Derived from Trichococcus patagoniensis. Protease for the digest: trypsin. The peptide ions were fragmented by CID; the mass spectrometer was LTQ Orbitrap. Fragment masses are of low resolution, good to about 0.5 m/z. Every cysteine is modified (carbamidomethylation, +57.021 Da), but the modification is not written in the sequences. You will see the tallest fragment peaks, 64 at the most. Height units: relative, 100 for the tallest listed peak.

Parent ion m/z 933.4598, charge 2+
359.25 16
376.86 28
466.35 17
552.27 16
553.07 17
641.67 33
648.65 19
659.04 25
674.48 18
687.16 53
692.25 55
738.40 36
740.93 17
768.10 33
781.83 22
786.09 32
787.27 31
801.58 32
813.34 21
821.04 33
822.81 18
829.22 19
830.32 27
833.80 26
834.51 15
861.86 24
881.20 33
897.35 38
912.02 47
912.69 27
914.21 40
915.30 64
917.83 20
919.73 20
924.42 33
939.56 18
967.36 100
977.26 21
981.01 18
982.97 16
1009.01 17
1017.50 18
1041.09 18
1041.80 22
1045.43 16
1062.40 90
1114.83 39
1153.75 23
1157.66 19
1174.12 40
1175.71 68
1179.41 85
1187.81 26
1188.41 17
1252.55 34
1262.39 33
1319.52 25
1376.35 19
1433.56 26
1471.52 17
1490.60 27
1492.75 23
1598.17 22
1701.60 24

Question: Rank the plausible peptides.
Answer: STDENGSLGALETTLETK - high, 99%

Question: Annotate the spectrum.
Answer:
376.86  y3
692.25  y6
781.83  y15^2
786.09  b8-18
821.04  y7
830.32  y16-18^2
914.21  b10-18
924.42  precursor-18^2
1045.43  b11 or y10-17
1062.40  y10
1174.12  b12
1175.71  y11
1262.39  y12
1319.52  y13
1376.35  b14
1433.56  y14
1471.52  b15-18
1701.60  b17-18